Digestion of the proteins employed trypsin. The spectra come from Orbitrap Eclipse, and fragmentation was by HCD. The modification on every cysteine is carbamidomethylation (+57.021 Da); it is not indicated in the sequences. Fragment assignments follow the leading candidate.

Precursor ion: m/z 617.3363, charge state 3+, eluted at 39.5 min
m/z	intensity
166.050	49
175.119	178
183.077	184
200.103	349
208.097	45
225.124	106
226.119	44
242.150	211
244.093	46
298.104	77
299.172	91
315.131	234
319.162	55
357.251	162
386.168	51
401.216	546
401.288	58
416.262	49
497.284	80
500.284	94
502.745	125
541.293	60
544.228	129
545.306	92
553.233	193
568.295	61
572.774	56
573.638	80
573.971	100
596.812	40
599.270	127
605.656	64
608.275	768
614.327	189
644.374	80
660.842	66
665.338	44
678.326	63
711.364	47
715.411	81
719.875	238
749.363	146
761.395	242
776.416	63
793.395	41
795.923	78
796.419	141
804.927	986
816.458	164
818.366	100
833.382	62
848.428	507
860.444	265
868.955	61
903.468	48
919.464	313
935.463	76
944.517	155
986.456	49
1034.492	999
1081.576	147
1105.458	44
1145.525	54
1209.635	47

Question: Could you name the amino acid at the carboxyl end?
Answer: Arginine (R)

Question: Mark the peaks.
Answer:
y(1): 175.119
b(2)-NH3: 225.124
b(2): 242.150
b(3): 299.172
y(3): 416.262
y(9) 2+: 541.293
y(4): 545.306
b(10) 2+: 568.295
y(10)-NH3 2+: 596.812
y(5): 644.374
y(11)-NH3 2+: 660.842
y(12)-NH3 2+: 711.364
y(6): 715.411
y(12) 2+: 719.875
y(13) 2+: 776.416
y(14)-H2O 2+: 795.923
y(14)-NH3 2+: 796.419
y(14) 2+: 804.927
y(7): 816.458
y(15)-NH3 2+: 860.444
y(15) 2+: 868.955
y(8): 944.517
y(9): 1081.576
y(10): 1209.635

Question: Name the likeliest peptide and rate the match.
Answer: LQGLTQQHQTAVEQLR
Reliability: very high
Further peaks fit a co-eluting peptide: AQDASFNVPER/2 at m/z 617.30, with b(2) 200.103, b(3) 315.131, b(4) 386.168, y(3) 401.216, y(4) 500.284, y(5) 614.327, y(6) 761.395, b(8) 833.382, y(7) 848.428, y(8) 919.464, y(9) 1034.492